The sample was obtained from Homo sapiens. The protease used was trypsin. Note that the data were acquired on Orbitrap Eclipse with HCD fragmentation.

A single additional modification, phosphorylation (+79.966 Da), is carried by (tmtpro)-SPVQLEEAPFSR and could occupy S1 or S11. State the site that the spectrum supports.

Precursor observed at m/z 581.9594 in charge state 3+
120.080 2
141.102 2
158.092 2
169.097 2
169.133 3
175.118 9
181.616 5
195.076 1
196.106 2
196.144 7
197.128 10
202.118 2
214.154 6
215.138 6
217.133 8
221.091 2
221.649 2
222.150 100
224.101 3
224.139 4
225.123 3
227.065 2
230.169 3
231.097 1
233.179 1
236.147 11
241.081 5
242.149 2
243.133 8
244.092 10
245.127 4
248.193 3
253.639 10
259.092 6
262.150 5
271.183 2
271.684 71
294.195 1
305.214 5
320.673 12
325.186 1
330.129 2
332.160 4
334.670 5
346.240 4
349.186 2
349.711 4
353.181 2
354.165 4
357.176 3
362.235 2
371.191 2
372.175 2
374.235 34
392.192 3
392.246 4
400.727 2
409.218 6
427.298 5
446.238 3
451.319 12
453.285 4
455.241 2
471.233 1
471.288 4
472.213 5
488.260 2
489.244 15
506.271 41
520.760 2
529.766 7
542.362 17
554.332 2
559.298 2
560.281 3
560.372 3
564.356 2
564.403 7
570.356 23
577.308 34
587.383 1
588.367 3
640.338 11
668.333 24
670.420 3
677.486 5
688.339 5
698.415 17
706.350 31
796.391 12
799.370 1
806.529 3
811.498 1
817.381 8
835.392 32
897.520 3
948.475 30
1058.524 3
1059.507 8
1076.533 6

Ion evidence (y4+ at 506.271, y5+ at 577.308 and y7+ at 835.392) fits S1, not S11. The modification lies on S1, hence (tmtpro)-S(ph)PVQLEEAPFSR.

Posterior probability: 0.99
Annotated peaks: imm(F) = 120.080 | int. AP-CO = 141.102 | y1-NH3+ = 158.092 | int. AP = 169.097 | int. PV-CO = 169.133 | y1+ = 175.118 | y3-H2O++ = 196.106 | int. PV = 197.128 | int. QL-CO = 214.154 | int. LE-CO = 215.138 | int. LE-H2O = 225.123 | int. EE-CO = 231.097 | int. EE-H2O = 241.081 | int. QL = 242.149 | int. LE = 243.133 | y2-NH3+ = 245.127 | y4++ = 253.639 | int. EE = 259.092 | y2+ = 262.150 | whole tag = 305.214 | int. PVQ = 325.186 | int. EEA = 330.129 | int. PFS = 332.160 | int. QLE-H2O = 353.181 | int. LEE-H2O = 354.165 | int. QLE = 371.191 | int. LEE = 372.175 | y3-NH3+ = 392.192 | y3+ = 409.218 | b2-H3PO4+ = 471.288 | b1+ = 472.213 | y4-H2O+ = 488.260 | y4-NH3+ = 489.244 | y4+ = 506.271 | y9-H2O++ = 529.766 | y5-H2O+ = 559.298 | y5-NH3+ = 560.281 | b3-H3PO4+ = 570.356 | y5+ = 577.308 | a3+ = 640.338 | b3+ = 668.333 | y6-H2O+ = 688.339 | b4-H3PO4+ = 698.415 | y6+ = 706.350 | b4+ = 796.391 | b5-H3PO4+ = 811.498 | y7-H2O+ = 817.381 | y7+ = 835.392 | y8+ = 948.475 | y9-H2O+ = 1058.524 | y9-NH3+ = 1059.507 | y9+ = 1076.533